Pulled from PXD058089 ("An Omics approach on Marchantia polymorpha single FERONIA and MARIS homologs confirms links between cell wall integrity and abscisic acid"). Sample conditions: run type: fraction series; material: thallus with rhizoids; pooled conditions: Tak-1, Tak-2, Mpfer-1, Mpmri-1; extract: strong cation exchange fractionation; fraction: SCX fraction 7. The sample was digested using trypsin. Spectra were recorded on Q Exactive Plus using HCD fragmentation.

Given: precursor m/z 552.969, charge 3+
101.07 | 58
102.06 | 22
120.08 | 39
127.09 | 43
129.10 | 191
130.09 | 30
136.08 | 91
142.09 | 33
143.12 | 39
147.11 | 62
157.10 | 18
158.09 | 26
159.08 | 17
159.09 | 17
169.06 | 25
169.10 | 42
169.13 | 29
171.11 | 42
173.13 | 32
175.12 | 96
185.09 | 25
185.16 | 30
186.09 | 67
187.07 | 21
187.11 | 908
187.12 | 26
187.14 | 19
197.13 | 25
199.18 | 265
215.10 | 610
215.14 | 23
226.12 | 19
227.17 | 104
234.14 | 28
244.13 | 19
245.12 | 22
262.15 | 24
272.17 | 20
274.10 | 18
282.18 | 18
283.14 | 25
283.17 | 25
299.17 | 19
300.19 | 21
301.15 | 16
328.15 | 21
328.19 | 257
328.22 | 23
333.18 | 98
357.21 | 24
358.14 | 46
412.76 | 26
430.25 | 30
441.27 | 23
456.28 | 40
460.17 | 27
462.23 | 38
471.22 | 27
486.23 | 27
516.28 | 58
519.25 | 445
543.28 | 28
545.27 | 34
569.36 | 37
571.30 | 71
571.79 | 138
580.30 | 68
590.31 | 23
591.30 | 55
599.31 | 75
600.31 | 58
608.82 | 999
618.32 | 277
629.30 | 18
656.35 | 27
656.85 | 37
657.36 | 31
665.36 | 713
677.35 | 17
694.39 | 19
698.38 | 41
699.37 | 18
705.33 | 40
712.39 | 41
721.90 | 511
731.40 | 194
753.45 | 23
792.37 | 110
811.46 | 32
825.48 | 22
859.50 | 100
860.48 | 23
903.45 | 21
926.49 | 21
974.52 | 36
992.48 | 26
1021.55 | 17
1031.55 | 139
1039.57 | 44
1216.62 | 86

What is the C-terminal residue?
R, arginine.

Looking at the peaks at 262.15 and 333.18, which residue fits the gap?
The difference is 71.03, which corresponds to alanine (A), residue mass 71.04.

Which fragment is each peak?
ion	m/z
y1 +R	175.12
y2 +S	262.15
y3 +A	333.18
y4 +E	462.23
y5 +G	519.25
y6 +V	618.32
y7 +L	731.40
y8 +K	859.50
y8^2	430.25
y9 +D	974.52
y10 +G	1031.55
y10^2	516.28
y11^2 +Q	580.30
y12 +G	1216.62
y12^2	608.82
y13^2 +I	665.36
y14^2 +I	721.90
b2 +DV	215.10
b3 +I	328.19
b4 +I	441.27
b9	926.49
b10 +L	1039.57
b14^2	698.38
y1-NH3	158.09
y2-NH3	245.12
y6-H2O	600.31
y6-NH3^2	301.15
y11-H2O^2	571.30
y11-NH3^2	571.79
y13-H2O^2	656.35
y13-NH3^2	656.85
a2	187.11
a3	300.19
internal-VG-CO	129.10
internal-IG-CO	143.12
internal-VG	157.10
internal-AS	159.08
internal-GE-H2O	169.06
internal-IG	171.11
internal-GQ	186.09
internal-GE	187.07
internal-II-CO	199.18
internal-II	227.17
internal-DK	244.13
internal-IGQ	299.17
internal-GQGD	358.14
Imm-Q	101.07
Imm-E	102.06

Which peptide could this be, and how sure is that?
DVIIGQGDKLVGEASR
Certainty: almost certain, 99%
Alternative assignments: nothing close
Probable second peptide in the scan: LKDVIPSLSDEQVSK/3 at m/z 553.30, with y1 147.11, y2 234.14, b3 357.21, b4 456.28, b5 569.36, y5 590.31, y6 705.33, b7 753.45, y7 792.37, y9 992.48